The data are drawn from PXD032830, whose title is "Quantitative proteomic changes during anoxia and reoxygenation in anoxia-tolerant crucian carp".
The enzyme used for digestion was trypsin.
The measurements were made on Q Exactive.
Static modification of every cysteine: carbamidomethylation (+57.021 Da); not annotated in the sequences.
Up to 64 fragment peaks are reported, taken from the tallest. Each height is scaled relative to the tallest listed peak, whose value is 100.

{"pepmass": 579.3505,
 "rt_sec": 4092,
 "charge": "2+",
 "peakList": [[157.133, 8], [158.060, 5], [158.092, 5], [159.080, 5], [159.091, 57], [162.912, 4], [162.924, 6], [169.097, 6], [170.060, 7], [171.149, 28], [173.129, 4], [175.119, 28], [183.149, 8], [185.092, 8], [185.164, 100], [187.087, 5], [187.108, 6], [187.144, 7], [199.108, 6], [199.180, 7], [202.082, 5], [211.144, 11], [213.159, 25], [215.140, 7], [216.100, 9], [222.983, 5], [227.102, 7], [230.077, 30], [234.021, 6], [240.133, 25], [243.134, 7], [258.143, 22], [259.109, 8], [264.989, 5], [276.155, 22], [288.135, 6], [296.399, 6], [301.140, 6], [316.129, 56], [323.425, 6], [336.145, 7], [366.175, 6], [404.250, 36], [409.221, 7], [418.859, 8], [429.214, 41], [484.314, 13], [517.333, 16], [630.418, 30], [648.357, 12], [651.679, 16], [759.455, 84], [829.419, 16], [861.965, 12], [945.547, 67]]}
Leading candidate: VIWELIKEK (0.99)
PTMs: none
Calculated monoisotopic mass: 1156.6856 Da
Error: +0.7 ppm
Intensity explained: 62%
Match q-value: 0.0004
Neutral mass: 1156.686 Da
Assigned peaks:
159.091 → immonium W
185.164 → a(2)
213.159 → b(2)
215.140 → internal EL-CO
243.134 → internal EL
258.143 → y(2)-H2O
276.155 → y(2)
288.135 → internal WE-CO
316.129 → internal WE
404.250 → y(3)
429.214 → internal IWE
484.314 → internal ELIK
517.333 → y(4)
630.418 → y(5)
759.455 → y(6)
945.547 → y(7)